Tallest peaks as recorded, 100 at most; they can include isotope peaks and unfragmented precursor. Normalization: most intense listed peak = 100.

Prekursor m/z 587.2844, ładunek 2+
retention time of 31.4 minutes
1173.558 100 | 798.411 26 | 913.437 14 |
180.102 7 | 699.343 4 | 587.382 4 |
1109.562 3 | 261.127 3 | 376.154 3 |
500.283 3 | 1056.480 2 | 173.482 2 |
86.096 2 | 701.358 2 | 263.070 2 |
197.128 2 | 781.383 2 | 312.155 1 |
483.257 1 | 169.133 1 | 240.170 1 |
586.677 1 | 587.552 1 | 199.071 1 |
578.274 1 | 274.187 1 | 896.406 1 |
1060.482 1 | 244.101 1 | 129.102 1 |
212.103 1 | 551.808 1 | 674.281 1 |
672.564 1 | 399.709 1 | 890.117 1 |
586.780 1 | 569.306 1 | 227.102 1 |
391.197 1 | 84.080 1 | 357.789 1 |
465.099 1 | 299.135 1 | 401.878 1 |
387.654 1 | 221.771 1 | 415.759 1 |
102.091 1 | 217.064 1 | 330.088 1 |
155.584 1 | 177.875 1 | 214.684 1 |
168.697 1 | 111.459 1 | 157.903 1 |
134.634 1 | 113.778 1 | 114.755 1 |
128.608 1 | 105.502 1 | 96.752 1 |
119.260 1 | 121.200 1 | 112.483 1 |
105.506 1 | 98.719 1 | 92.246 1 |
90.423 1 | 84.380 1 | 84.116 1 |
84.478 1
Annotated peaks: 274.19 is y(2), 500.28 is y(4), 701.36 is y(6), 798.41 is y(7), 399.71 is y(7)(2+), 913.44 is y(8), 1060.48 is y(9), 261.13 is b(2), 376.15 is b(3), 674.28 is b(6), 1056.48 is b(9), 483.26 is y(4)-NH3, 569.31 is y(5)-H2O, 781.38 is y(7)-NH3, 391.20 is y(7)-NH3(2+), 896.41 is y(8)-NH3, 197.13 is b(2)-CH4SO, 312.16 is b(3)-CH4SO, 578.27 is precursor-H2O(2+), 1173.56 is precursor, 299.14 is internal PNS, 86.10 is imm L/I
Potential peptides: {"LM[+15.9949]DPNSPERV": "99%"}
Modifications: oxidation on M2 | Calculated monoisotopic mass: 1172.5496 Da | Mass error: +4.0 ppm | Cleavages seen: 7 of 9 | Protein: Golgi to ER traffic protein 4 homolog (GET4, Q7L5D6) | Taxon: Homo sapiens | Order not fixed by the main ion series: N5-S6, P7-E8

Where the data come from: Derived from Homo sapiens. Recorded for this sample: run type: fraction series; strain: SK-N-MC expressing HLA-A*02:01; material: cells; health: Ewing sarcoma; treatment: untreated; extract: HLA class I peptides (bb7.2 immunoprecipitation); fraction: 3. Was there a digestion step? No, the peptides were measured without protease treatment. Spectrometer: Orbitrap Fusion.